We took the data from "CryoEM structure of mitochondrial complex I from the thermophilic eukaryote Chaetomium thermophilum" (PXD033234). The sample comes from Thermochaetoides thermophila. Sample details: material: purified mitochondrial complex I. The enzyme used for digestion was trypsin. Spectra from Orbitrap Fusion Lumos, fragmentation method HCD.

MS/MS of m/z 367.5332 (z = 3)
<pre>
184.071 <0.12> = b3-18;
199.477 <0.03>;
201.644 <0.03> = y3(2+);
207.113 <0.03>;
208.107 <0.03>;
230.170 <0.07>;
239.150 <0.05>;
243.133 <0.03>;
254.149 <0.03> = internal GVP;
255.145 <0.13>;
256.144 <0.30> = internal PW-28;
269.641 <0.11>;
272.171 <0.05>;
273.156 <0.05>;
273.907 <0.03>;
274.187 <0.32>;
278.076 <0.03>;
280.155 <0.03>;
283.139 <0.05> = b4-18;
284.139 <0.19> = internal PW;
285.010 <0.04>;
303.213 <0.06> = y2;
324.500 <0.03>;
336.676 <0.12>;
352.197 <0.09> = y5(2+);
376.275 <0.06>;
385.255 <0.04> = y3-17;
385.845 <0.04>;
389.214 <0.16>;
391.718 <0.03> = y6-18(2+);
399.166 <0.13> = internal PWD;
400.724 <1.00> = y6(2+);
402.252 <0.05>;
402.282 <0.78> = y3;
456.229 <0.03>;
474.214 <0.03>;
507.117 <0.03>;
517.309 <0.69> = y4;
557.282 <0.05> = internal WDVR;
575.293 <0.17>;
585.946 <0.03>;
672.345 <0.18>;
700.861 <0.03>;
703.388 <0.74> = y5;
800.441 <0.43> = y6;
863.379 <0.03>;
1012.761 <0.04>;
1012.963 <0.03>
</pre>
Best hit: GSGVPWDVRK (confident, 99%)
Modified residues: none; Theoretical neutral mass: 1099.5774 Da; Precursor mass error: +0.3 ppm; Intensity explained: 69%; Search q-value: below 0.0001; Protein match: NADH-ubiquinone oxidoreductase 49 kDa subunit-like protein (CTHT_0057080, G0SCG0); Taxon: Chaetomium thermophilum; Neutral mass: 1099.578 Da